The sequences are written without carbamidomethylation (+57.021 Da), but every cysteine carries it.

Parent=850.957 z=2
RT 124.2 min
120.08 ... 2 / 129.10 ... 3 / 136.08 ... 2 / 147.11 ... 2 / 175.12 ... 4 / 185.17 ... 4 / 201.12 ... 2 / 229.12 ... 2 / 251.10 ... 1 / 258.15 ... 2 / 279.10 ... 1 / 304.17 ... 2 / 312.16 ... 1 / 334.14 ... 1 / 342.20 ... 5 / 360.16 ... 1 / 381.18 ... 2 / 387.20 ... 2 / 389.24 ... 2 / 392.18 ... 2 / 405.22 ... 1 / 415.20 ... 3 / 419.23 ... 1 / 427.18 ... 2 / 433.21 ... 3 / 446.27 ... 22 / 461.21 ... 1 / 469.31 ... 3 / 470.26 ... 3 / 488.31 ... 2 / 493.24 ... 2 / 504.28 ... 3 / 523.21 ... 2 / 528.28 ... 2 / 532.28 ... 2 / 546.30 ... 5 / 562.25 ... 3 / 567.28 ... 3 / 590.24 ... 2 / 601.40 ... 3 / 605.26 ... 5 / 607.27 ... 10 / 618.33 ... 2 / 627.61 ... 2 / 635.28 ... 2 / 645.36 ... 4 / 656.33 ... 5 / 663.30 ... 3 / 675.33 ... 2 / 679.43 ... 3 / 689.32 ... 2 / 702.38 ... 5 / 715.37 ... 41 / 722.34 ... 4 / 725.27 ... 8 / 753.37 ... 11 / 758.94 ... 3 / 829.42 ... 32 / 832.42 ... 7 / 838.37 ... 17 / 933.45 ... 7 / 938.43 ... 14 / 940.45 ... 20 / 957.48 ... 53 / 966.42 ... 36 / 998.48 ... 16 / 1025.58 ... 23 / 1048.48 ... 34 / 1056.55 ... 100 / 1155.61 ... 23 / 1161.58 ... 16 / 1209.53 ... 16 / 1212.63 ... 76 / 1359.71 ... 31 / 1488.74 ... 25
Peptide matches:
  IVEFGVVQNPGN(deam)GLTR | high, 98%
Chemical formula: C75H121N21O24; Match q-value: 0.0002; Protein: Exportin, putative (BN1205_002330, B9QCZ2); Organism: Toxoplasma gondii
What each peak is: 1056.55 (y10), 1212.63 (y12), 957.48 (y9), 715.37 (y7), 829.42 (y8), 1359.71 (y13), 1488.74 (y14), 1155.61 (y11), 446.27 (y4), 940.45 (y9-17), 342.20 (b3), 546.30 (b5), 175.12 (y1), 185.17 (a2), 645.36 (b6), 433.21 (int VEFG), 201.12 (int VE-28), 229.12 (int VE), 304.17 (int FGV), 618.33 (y6), 120.08 (imm. F), 528.28 (b5-18), 334.14 (int EFG)

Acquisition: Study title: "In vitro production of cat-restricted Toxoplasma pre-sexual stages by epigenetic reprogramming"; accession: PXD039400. The study's record names Homo sapiens and Toxoplasma gondii RH. Sample details: strain: RH AP2XII-1 mAID / AP2XI-2 mAID; material: infected human foreskin fibroblast cells; genotype: AP2XII-1 and AP2XI-2 conditional double knockdown (auxin-inducible degron); treatment: indole-3-acetic acid (AP2 depletion); time: 48 h; medium: DMEM with 10% fetal bovine serum. Digest: trypsin. Acquisition instrument: Q Exactive HF.